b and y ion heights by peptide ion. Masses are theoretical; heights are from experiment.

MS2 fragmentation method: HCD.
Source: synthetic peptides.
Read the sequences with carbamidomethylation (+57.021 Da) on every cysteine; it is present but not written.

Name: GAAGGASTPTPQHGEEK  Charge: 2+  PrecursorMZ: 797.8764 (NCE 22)
[385.1830 23] "b6+"
[462.2195 12] "y4+"
[472.2150 9] "b7+"
[573.2627 17] "b8+"
[599.2784 8] "y5+"
[605.7886 9] "y11++"
[641.3071 10] "y12++"
[698.3286 27] "y14++"
[724.8237 12] "b16++"
[733.8472 29] "y15++"
[771.3632 18] "b10+"
[824.3897 25] "y7+"
[1022.4902 100] "y9+"
[1123.5378 18] "y10+"
[1133.5334 11] "b13+"
[1210.5698 36] "y11+"
[1319.5974 12] "b15+"
[1448.6400 11] "b16+"

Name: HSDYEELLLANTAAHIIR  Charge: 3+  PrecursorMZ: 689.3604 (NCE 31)
[175.1190 39] "y1+"
[225.0982 11] "b2+"
[252.0979 9] "b4++"
[269.6766 12] "y4++"
[288.2030 13] "y2+"
[340.1252 12] "b3+"
[391.2376 12] "y7++"
[401.2871 15] "y3+"
[437.6825 28] "b7++"
[448.2591 14] "y8++"
[483.7776 13] "y9++"
[494.2245 14] "b8++"
[503.1885 12] "b4+"
[538.3460 18] "y4+"
[540.3196 12] "y10++"
[586.2852 15] "b10++"
[609.3831 41] "y5+"
[632.2311 11] "b5+"
[680.4202 36] "y6+"
[761.2737 60] "b6+"
[781.4679 23] "y7+"
[874.3577 100] "b7+"
[895.5108 79] "y8+"
[966.5479 78] "y9+"
[987.4418 88] "b8+"
[1079.6320 38] "y10+"
[1100.5259 19] "b9+"
[1171.5630 11] "b10+"

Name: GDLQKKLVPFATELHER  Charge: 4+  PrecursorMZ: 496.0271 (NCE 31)
[173.0557 5] "b2+"
[175.1190 7] "y1+"
[221.1139 9] "y3++"
[277.6559 13] "y4++"
[286.1397 7] "b3+"
[304.1616 11] "y2+"
[335.6978 1] "b6++"
[342.1772 2] "y5++"
[367.1892 85] "y9+++"
[376.2255 1] "b10+++"
[392.2398 10] "b7++"
[392.7010 9] "y6++"
[400.2120 1] "y10+++"
[414.1983 4] "b4+"
[428.2196 18] "y7++"
[441.2205 22] "y3+"
[441.7740 27] "b8++"
[490.3004 2] "b9++"
[501.7538 25] "y8++"
[514.2960 1] "b14+++"
[523.3033 2] "y13+++"
[550.2802 100] "y9++"
[554.3045 17] "y4+"
[559.9823 3] "b15+++"
[563.8346 3] "b10++"
[565.9896 1] "y14+++"
[599.3531 1] "b11++"
[599.8144 3] "y10++"
[603.6842 2] "y15+++"
[642.0266 1] "y16+++"
[649.8770 1] "b12++"
[656.3564 1] "y11++"
[670.3882 7] "b6+"
[683.3471 11] "y5+"
[714.3983 2] "b13++"
[720.4039 1] "y12++"
[783.4723 9] "b7+"
[784.3948 18] "y6+"
[855.4319 30] "y7+"
[882.5407 13] "b8+"
[1002.5003 12] "y8+"
[1099.5531 1] "y9+"

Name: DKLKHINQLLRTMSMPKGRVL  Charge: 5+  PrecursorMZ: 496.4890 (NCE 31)
[132.1019 66] "y1+"
[244.1292 17] "b2+"
[311.6872 12] "b5++"
[335.2239 58] "y6++"
[357.2133 12] "b3+"
[368.2292 14] "b6++"
[444.2929 66] "y4+"
[531.3082 49] "b13+++"
[543.9812 22] "y14+++"
[545.8220 10] "b9++"
[560.3189 100] "b14+++"
[572.3879 21] "y5+"
[581.9955 97] "y15+++"
[619.6902 58] "y16+++"
[638.3549 21] "y11++"
[665.3765 77] "y17+++"
[669.4406 41] "y6+"
[839.9747 17] "b14++"
[872.4897 10] "y15++"

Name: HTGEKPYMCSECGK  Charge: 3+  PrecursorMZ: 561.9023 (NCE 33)
[147.1128 100] "y1+"
[204.1343 28] "y2+"
[239.1139 74] "b2+"
[364.1649 67] "y3+"
[493.2075 21] "y4+"
[553.2729 39] "b5+"
[566.2170 26] "y9++"
[580.2396 67] "y5+"
[630.2645 32] "y10++"
[723.2965 29] "y12++"
[740.2702 69] "y6+"
[773.8204 79] "y13++"
[871.3107 91] "y7+"
[1034.3740 34] "y8+"
[1131.4268 85] "y9+"

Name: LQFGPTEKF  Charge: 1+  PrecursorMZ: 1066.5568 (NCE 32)
[242.1499 24] "b2+"
[294.1812 27] "y2+"
[423.2238 10] "y3+"
[621.3243 54] "y5+"
[678.3457 60] "y6+"
[825.4141 100] "y7+"
[901.4778 20] "b8+"

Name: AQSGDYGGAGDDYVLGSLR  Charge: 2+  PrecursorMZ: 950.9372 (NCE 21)
[175.1190 19] "y1+"
[200.1030 35] "b2+"
[287.1350 10] "b3+"
[288.2030 12] "y2+"
[375.2350 12] "y3+"
[432.2565 45] "y4+"
[459.1834 23] "b5+"
[622.2467 25] "b6+"
[679.2682 13] "b7+"
[721.8492 6] "y14++"
[807.3268 14] "b9+"
[807.4723 11] "y7+"
[807.8734 8] "y16++"
[851.3893 100] "y17++"
[915.4186 11] "y18++"
[1037.5262 11] "y9+"
[1094.5476 59] "y10+"
[1165.5848 23] "y11+"
[1222.6062 40] "y12+"
[1279.6277 85] "y13+"
[1442.6910 38] "y14+"
[1469.6179 17] "b15+"
[1614.7395 9] "y16+"
[1701.7715 20] "y17+"

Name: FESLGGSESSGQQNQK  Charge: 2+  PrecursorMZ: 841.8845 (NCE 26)
[147.1128 11] "y1+"
[275.1714 9] "y2+"
[277.1183 53] "b2+"
[364.1503 59] "b3+"
[389.2143 23] "y3+"
[477.2344 5] "b4+"
[517.2729 17] "y4+"
[534.2559 7] "b5+"
[575.2602 3] "y11++"
[591.2773 3] "b6+"
[603.7709 12] "y12++"
[645.3315 5] "y5+"
[660.3129 21] "y13++"
[678.3093 3] "b7+"
[702.3529 29] "y6+"
[703.8290 41] "y14++"
[768.3502 7] "y15++"
[789.3849 35] "y7+"
[807.3519 9] "b8+"
[876.4170 55] "y8+"
[1005.4596 25] "y9+"
[1038.4375 4] "b11+"
[1092.4916 24] "y10+"
[1149.5131 39] "y11+"
[1206.5345 100] "y12+"
[1319.6187 13] "y13+"
[1406.6506 20] "y14+"

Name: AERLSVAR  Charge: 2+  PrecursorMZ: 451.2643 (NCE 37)
[175.1190 100] "y1+"
[201.0870 7] "b2+"
[246.1561 4] "y2+"
[345.2245 5] "y3+"
[351.2245 15] "y6++"
[357.1881 4] "b3+"
[432.2565 18] "y4+"
[545.3406 21] "y5+"
[557.3042 9] "b5+"
[656.3726 10] "b6+"
[727.4097 11] "b7+"

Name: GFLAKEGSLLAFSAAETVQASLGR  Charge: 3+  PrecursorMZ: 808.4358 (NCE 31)
[175.1190 14] "y1+"
[205.0972 16] "b2+"
[232.1404 40] "y2+"
[318.1812 26] "b3+"
[345.2245 23] "y3+"
[389.2183 19] "b4+"
[432.2565 49] "y4+"
[503.2936 66] "y5+"
[508.7924 29] "b10++"
[516.2776 6] "y10++"
[517.3133 4] "b5+"
[544.3110 32] "b11++"
[595.3122 6] "y12++"
[617.8452 8] "b12++"
[631.3522 100] "y6+"
[646.3559 13] "b6+"
[661.3611 12] "b13++"
[703.3774 5] "b7+"
[730.4206 60] "y7+"
[732.3983 8] "b15++"
[790.4094 13] "b8+"
[817.4490 11] "y16++"
[831.4683 81] "y8+"
[903.4935 47] "b9+"
[960.5109 75] "y9+"
[1016.5775 30] "b10+"
[1031.5480 86] "y10+"
[1087.6146 46] "b11+"
[1102.5851 35] "y11+"
[1189.6172 36] "y12+"
[1234.6830 6] "b12+"
[1321.7151 6] "b13+"
[1336.6855 10] "y13+"
[1407.7227 6] "y14+"

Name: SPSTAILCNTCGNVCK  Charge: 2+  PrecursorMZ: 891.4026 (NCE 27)
[147.1128 5] "y1+"
[185.0921 10] "b2+"
[272.1241 5] "b3+"
[307.1435 25] "y2+"
[373.1718 6] "b4+"
[406.2119 11] "y3+"
[444.2089 40] "b5+"
[520.2548 5] "y4+"
[557.2930 47] "b6+"
[577.2762 12] "y5+"
[669.8018 2] "y11++"
[670.3770 21] "b7+"
[737.3069 10] "y6+"
[755.8442 5] "y13++"
[830.4077 8] "b8+"
[838.3546 14] "y7+"
[847.8866 10] "y15++"
[952.3975 28] "y8+"
[1045.4983 2] "b10+"
[1112.4281 88] "y9+"
[1225.5122 100] "y10+"
[1338.5963 50] "y11+"
[1376.5933 2] "b13+"
[1409.6334 21] "y12+"
[1475.6617 4] "b14+"
[1510.6810 8] "y13+"
[1597.7131 5] "y14+"

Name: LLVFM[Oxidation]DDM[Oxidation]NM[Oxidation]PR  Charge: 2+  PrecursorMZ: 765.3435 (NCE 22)
[175.1190 2] "y1+"
[227.1754 65] "b2+"
[272.1717 39] "y2+"
[326.2438 36] "b3+"
[419.2071 7] "y3+"
[473.3122 8] "b4+"
[529.1910 11] "y8++"
[533.2501 6] "y4+"
[602.7252 87] "y9++"
[620.3477 8] "b5+"
[652.2594 100] "y10++"
[680.2855 8] "y5+"
[708.8015 14] "y11++"
[735.3746 6] "b6+"
[795.3124 12] "y6+"
[850.4015 4] "b7+"
[910.3394 33] "y7+"
[997.4369 2] "b8+"
[1057.3748 32] "y8+"
[1111.4799 3] "b9+"
[1204.4431 48] "y9+"
[1258.5153 11] "b10+"
[1303.5116 16] "y10+"

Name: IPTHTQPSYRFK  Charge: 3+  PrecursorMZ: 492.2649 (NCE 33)
[147.1128 23] "y1+"
[211.1441 5] "b2+"
[294.1812 3] "y2+"
[307.1765 1] "y4++"
[312.1918 1] "b3+"
[339.6821 2] "b6++"
[399.2189 28] "y6++"
[450.2823 4] "y3+"
[513.7720 3] "y8++"
[550.2984 2] "b5+"
[582.3015 43] "y9++"
[613.3456 13] "y4+"
[632.8253 26] "y10++"
[678.3569 4] "b6+"
[681.3517 83] "y11++"
[700.3777 18] "y5+"
[797.4304 100] "y6+"
[925.4890 20] "y7+"
[1026.5367 31] "y8+"
[1163.5956 4] "y9+"